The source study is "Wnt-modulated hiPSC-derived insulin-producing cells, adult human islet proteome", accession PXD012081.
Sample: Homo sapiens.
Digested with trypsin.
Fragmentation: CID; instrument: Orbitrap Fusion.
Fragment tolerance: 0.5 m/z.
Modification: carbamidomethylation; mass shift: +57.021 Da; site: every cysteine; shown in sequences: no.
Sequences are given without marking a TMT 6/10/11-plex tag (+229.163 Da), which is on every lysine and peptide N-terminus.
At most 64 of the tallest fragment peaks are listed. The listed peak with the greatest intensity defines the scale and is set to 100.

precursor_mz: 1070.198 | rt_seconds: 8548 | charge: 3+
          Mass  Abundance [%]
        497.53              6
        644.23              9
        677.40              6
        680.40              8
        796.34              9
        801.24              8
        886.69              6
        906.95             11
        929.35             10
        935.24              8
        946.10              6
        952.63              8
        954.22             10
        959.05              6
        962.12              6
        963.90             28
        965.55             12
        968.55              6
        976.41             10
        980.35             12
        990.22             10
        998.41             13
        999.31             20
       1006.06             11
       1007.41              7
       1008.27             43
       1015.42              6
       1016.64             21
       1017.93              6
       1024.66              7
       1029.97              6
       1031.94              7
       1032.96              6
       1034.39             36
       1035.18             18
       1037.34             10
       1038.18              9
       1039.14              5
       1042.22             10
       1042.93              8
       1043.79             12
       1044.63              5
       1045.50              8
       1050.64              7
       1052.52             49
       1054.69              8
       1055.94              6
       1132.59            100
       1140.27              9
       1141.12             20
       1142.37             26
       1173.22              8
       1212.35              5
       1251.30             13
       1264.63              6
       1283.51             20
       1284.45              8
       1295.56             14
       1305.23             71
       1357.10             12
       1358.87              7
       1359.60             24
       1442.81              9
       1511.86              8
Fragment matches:
mz,ion
929.35,y9
1212.35,y12 +APD
1283.51,y13 +A
906.95,b19(2+)
963.90,b20(2+) +L
999.31,b21(2+) +A
1034.39,b22(2+) +A
1140.27,b24(2+) +PD
1357.10,b28(2+)
644.23,y6 or b3
1052.52,y24-NH3(2+) or y24-H2O(2+)
1284.45,y13 isotope
Interpretation: REEESGGGGGSAGLGGPAGLAAPDLGDFPPAGR [probable, 90%]
Bonds covered: 6 of 32
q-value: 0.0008
From protein: Zinc finger CCHC domain-containing protein 3 (ZCCHC3, Q9NUD5)
Residues: 62-94
Taxon: Homo sapiens
Observed mass: 3207.572 Da
Residues whose order the peaks leave open: R1-G19, P23-D24, L25-F28, P29-R33